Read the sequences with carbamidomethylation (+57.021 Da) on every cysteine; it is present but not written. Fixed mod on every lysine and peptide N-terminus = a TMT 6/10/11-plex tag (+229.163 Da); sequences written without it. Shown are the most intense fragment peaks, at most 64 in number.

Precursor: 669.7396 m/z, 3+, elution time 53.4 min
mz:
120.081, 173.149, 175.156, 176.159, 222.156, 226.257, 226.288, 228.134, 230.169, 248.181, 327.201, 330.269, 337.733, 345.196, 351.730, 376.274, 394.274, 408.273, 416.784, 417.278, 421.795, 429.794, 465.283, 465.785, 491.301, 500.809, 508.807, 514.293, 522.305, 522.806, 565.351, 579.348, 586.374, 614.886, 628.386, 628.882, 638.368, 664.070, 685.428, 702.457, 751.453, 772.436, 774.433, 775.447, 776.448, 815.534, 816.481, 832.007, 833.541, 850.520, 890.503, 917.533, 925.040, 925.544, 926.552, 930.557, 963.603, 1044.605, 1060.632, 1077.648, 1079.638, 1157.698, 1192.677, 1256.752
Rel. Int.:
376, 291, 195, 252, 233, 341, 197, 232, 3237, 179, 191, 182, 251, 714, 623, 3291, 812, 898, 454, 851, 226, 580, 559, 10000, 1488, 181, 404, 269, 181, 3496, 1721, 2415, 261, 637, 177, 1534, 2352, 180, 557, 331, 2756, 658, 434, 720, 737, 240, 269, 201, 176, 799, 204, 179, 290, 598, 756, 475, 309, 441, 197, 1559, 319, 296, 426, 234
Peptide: DKLN[Deamidated]NLVLFDK
ID confidence: almost certain
Alternative assignments: none
Modified residues: deamidation on N4
Molecular formula: C84[13C]12H158N17[15N]3O25
Calculated monoisotopic mass: 2006.2021 Da
Precursor error: -2.5 ppm
Matched intensity: 74%
Bond coverage: 10 of 10
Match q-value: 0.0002
Observed mass: 2006.197 Da
Residues whose order the peaks leave open: none
Fragment ions: Imm-F at 120.08; internal NL at 228.13; whole tag at 230.17; internal NLV at 327.20; b1 at 345.20; b2^2 at 351.73; y1 at 376.27; b3^2 at 408.27; b4^2 at 465.79; y2 at 491.30; b5-17^2 at 514.29; b5^2 at 522.81; b6^2 at 579.35; internal KLN[Deamidated] at 586.37; b7^2 at 628.88; y3 at 638.37; parent-17^3 at 664.07; b8^2 at 685.43; b2 at 702.46; y4 at 751.45; b3 at 815.53; y10^2 at 832.01; y5 at 850.52; b4 at 930.56; y6 at 963.60; b5 at 1044.61; y7 at 1077.65; b6 at 1157.70; y8 at 1192.68; b7 at 1256.75

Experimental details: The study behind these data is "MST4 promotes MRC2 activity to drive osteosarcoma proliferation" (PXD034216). The sample was prepared from Homo sapiens. Cell pellets lysed in SDT buffer, FASP trypsin digestion, TMT 6-plex labelling, high-pH reverse-phase fractionation, nanoLC C18 separation, Orbitrap data-dependent top10 HCD acquisition in positive mode. Proteins were cut into peptides with trypsin. Which instrument and fragmentation? Orbitrap Fusion and HCD.